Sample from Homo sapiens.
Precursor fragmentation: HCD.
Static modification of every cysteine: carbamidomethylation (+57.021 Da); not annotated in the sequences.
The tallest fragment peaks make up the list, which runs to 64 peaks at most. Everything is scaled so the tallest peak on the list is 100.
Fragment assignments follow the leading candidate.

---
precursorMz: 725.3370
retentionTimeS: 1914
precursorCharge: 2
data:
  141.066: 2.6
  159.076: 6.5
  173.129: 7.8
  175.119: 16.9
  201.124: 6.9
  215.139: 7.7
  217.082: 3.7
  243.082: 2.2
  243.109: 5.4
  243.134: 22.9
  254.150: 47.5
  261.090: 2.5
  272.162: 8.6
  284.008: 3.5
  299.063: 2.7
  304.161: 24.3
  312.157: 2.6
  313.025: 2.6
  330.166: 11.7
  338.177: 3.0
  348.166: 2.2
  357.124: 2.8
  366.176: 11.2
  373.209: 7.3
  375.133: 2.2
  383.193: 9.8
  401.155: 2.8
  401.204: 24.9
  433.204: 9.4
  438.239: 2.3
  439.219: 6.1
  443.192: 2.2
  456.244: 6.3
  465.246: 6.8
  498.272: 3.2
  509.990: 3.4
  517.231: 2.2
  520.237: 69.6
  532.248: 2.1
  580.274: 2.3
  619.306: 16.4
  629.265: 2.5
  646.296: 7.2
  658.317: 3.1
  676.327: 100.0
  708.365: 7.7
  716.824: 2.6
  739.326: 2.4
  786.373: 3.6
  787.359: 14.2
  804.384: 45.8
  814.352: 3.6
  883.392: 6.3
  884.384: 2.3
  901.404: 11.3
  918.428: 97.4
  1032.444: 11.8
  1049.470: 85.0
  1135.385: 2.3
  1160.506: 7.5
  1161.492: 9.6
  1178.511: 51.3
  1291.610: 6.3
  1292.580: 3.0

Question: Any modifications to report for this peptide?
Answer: No modification to report.

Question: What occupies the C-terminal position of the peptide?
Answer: R = arginine.

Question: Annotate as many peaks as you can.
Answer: 175.119 (y1 +R) | 304.161 (y2 +E) | 433.204 (y3 +E) | 520.237 (y4 +S) | 619.306 (y5 +V) | 676.327 (y6 +G) | 804.384 (y7 +Q) | 918.428 (y8 +N) | 1049.470 (y9 +M) | 1178.511 (y10 +E) | 159.076 (b2 +AS) | 272.162 (b3 +L) | 401.204 (b4 +E) | 532.248 (b5 +M) | 658.317 (y6-H2O) | 786.373 (y7-H2O) | 787.359 (y7-NH3) | 901.404 (y8-NH3) | 1032.444 (y9-NH3) | 1160.506 (y10-H2O) | 1161.492 (y10-NH3) | 141.066 (b2-H2O) | 254.150 (b3-H2O) | 383.193 (b4-H2O) | 629.265 (b6-NH3) | 373.209 (a4) | 716.824 (precursor-NH3^2) | 173.129 (internal SL-CO) | 201.124 (internal SL) | 215.139 (internal LE-CO) | 217.082 (internal SE) | 243.082 (internal EM-H2O) | 243.109 (internal NQ) | 243.134 (internal LE) | 261.090 (internal EM) | 312.157 (internal SLE-H2O) | 330.166 (internal SLE) | 357.124 (internal EMN-H2O) | 375.133 (internal EMN)

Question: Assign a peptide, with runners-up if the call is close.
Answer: ASLEMNQGVSEER (0.99)